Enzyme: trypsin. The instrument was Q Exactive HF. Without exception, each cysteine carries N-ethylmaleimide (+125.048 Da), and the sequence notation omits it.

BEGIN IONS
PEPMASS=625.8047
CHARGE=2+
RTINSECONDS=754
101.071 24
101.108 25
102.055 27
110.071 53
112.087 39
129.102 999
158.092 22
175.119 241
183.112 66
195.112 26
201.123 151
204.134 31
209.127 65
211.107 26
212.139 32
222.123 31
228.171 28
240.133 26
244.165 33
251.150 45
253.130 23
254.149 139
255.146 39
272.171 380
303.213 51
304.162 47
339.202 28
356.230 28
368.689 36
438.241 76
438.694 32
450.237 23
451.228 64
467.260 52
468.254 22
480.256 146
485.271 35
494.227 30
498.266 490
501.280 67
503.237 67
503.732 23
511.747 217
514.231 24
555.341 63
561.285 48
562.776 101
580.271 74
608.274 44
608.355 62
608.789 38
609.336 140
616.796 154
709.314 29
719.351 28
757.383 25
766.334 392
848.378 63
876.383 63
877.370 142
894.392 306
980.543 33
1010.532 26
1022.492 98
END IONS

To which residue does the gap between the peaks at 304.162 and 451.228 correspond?
Gap of 147.066 observed, consistent with residue mass 147.068 for phenylalanine (F).

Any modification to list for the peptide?
No, none.

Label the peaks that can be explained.
175.119 [y1] | 304.162 [y2] | 451.228 [y3] | 580.271 [y4] | 709.314 [y5] | 766.334 [y6] | 894.392 [y7] | 1022.492 [y8] | 511.747 [y8++] | 561.285 [y9++] | 485.271 [b4] | 158.092 [y1-NH3] | 876.383 [y7-H2O] | 877.370 [y7-NH3] | 438.694 [y7-H2O++] | 503.237 [y8-NH3++] | 211.107 [b2-H2O] | 339.202 [b3-H2O] | 467.260 [b4-H2O] | 102.055 [a1] | 201.123 [a2] | 616.796 [p-H2O++] | 356.230 [internal VKQ] | 101.071 [imm(Q)] | 101.108 [imm(K)] | 112.087 [imm(R-NH3)]

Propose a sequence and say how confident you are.
EVKQGEEFER
Assignment confidence: confident